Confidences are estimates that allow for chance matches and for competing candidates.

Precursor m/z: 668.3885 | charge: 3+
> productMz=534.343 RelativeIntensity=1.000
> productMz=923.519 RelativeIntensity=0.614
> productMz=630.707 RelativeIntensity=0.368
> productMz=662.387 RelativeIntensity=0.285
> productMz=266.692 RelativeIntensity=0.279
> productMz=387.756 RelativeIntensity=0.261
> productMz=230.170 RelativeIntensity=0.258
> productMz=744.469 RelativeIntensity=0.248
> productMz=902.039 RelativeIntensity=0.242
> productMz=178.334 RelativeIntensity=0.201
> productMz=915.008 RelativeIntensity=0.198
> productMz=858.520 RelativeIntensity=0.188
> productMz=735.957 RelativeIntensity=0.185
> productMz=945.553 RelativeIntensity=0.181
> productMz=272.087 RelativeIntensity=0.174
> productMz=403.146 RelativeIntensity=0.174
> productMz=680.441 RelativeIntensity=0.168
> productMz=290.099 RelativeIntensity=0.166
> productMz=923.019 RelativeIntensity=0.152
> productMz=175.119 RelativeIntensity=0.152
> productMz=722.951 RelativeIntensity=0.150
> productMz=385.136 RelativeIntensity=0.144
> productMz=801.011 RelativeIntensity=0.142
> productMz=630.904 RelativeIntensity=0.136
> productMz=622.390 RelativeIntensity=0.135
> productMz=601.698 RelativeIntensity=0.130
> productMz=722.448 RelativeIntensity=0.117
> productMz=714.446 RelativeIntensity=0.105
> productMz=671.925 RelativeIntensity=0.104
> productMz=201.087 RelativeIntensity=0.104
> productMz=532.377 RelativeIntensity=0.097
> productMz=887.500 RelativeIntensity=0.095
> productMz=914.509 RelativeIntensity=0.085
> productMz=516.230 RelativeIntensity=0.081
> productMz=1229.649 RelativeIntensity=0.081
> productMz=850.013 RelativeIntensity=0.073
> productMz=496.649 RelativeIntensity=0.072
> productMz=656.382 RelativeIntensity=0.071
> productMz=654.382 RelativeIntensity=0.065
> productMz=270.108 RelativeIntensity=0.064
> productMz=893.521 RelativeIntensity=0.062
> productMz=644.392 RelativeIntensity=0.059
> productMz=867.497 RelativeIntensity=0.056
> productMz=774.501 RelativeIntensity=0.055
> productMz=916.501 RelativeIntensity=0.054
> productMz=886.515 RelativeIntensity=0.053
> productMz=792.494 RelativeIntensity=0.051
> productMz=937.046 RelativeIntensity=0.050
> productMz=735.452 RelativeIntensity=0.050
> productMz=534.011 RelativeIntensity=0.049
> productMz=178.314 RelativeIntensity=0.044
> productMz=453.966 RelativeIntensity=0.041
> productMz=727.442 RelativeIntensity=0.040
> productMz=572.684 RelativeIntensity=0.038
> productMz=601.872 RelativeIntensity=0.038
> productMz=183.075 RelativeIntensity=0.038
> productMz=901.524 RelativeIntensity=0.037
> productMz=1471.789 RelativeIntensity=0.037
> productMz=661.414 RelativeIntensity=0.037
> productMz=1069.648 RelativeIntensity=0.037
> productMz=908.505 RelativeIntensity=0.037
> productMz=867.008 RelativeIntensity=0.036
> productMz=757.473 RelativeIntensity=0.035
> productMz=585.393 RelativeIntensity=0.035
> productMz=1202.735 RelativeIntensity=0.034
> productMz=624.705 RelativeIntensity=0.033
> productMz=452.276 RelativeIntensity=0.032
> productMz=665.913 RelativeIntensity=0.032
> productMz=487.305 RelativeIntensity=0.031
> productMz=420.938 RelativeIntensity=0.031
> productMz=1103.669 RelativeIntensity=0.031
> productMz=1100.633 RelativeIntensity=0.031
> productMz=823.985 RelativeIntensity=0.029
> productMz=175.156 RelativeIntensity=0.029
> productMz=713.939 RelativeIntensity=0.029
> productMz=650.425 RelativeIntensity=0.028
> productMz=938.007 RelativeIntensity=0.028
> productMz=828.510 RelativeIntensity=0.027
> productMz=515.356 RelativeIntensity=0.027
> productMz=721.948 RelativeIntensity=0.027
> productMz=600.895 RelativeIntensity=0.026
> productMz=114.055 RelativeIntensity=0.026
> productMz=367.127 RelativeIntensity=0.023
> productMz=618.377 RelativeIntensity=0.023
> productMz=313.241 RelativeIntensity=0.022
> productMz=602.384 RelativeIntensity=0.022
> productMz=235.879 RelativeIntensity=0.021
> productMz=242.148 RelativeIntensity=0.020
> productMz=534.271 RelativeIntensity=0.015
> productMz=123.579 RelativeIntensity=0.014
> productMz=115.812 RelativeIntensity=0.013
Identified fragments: b1 = 114.055, y1 = 175.119, b2-H2O = 183.075, b2 = 201.087, intact tag = 230.170, internal IQ = 242.148, y2++ = 266.692, b3-H2O = 270.108, internal SSD-H2O = 272.087, internal SSD = 290.099, b4-H2O = 385.136, y4++ = 387.756, b4 = 403.146, y5++ = 452.276, internal K[+229.1629]E = 487.305, b5 = 516.230, y2 = 532.377, y10+++ = 572.684, internal QVK[+229.1629] = 585.393, y11+++ = 601.698, y6-NH3++ = 622.390, y12+++ = 630.707, y6++ = 630.904, y3-NH3 = 644.392, y3 = 661.414, precursor-H2O+++ = 662.387, y7-NH3++ = 671.925, y7++ = 680.441, y8-NH3++ = 735.957, y8++ = 744.469, y4-NH3 = 757.473, y4 = 774.501, y9-NH3++ = 792.494, y9++ = 801.011, y10-NH3++ = 850.013, y10++ = 858.520, y5-NH3 = 886.515, y11-NH3++ = 893.521, y11++ = 902.039, y12-NH3++ = 937.046, y12++ = 945.553, b9 = 1229.649, b11 = 1471.789
Possible identities:
1. [+42.0106]-ASSDIQVK[+229.1629]ELEK[+229.1629]R, 99%
PTMs: acetylation on the N-terminus, a TMT 6/10/11-plex tag on K8 and a TMT 6/10/11-plex tag on K12; Calculated mass: 2002.1464 Da; Precursor mass error: -1.4 ppm; Precursor neutral mass: 2002.144 Da

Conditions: The material is from Homo sapiens. Sample conditions: material: cultured cells. Protein cleavage by trypsin. Measured on Orbitrap Fusion Lumos (HCD).